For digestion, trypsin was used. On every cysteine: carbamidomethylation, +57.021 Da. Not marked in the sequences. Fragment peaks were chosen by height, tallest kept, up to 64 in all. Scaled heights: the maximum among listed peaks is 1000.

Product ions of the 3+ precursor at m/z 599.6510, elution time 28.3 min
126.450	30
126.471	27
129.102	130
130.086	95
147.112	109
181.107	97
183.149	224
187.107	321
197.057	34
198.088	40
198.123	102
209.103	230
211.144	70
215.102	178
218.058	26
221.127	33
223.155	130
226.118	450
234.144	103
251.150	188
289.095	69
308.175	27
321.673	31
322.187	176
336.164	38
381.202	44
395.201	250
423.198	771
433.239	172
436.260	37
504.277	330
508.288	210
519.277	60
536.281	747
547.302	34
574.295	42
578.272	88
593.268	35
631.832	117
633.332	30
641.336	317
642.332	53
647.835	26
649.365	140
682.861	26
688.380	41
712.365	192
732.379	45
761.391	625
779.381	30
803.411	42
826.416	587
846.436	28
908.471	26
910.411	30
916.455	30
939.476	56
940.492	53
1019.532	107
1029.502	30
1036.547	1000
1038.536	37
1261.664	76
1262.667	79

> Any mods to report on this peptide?
No modifications to list.

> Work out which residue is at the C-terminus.
It is lysine (K).

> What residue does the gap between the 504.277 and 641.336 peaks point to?
Taking the difference yields 137.059, in agreement with histidine (H), residue mass 137.059.

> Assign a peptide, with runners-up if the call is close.
DVAHLPQPINAHAGAASK
Estimated confidence: 0.99

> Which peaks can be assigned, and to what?
147.112: y1
234.144: y2
433.239: y5
504.277: y6
641.336: y7
712.365: y8
826.416: y9
1036.547: y11
1261.664: y13
215.102: b2
423.198: b4
536.281: b5
633.332: b6
761.391: b7
381.202: b7^2
682.861: b13^2
129.102: y1-H2O
130.086: y1-NH3
1019.532: y11-NH3
574.295: y12-NH3^2
187.107: a2
395.201: a4
508.288: a5
181.107: internal AH-CO
183.149: internal LP-CO
198.123: internal PQ-CO
209.103: internal AH
211.144: internal LP
223.155: internal HL-CO
226.118: internal PQ
251.150: internal HL
322.187: internal AHL
1262.667: y13 13C